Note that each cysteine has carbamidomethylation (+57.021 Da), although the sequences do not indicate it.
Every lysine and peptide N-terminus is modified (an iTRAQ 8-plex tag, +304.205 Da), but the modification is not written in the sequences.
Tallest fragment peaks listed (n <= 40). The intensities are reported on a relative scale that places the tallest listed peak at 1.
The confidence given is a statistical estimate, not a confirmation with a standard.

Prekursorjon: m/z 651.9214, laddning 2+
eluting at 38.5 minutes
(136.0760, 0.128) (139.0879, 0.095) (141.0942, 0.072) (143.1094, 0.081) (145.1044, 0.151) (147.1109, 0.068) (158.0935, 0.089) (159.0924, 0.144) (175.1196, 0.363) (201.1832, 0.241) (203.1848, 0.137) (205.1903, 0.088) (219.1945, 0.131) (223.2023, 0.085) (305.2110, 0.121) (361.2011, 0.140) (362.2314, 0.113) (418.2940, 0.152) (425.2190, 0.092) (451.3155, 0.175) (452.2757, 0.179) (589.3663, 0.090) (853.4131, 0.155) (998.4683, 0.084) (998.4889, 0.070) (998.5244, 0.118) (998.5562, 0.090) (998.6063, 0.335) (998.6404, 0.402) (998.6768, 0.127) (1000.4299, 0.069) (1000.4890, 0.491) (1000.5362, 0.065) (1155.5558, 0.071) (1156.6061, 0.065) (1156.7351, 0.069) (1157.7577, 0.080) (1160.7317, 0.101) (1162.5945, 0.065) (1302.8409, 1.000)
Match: GLNIILISR
Match confidence: strong
Theoretical neutral mass: 1301.8338 Da
Precursor error: -4.2 ppm
Intensity explained: 28%
Bond coverage: 3 of 8
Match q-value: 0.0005
Taxon: Felis catus
Observed mass: 1301.828 Da
Residues whose order the peaks leave open: L2-N3, I4-S8
What each peak is:
  158.09 y1-NH3
  175.12 y1
  305.21 intact tag
  362.23 b1
  589.37 b3
  1302.84 precursor

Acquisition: Source species: Felis catus. Digestion of the proteins employed trypsin. Data acquired on TripleTOF 5600.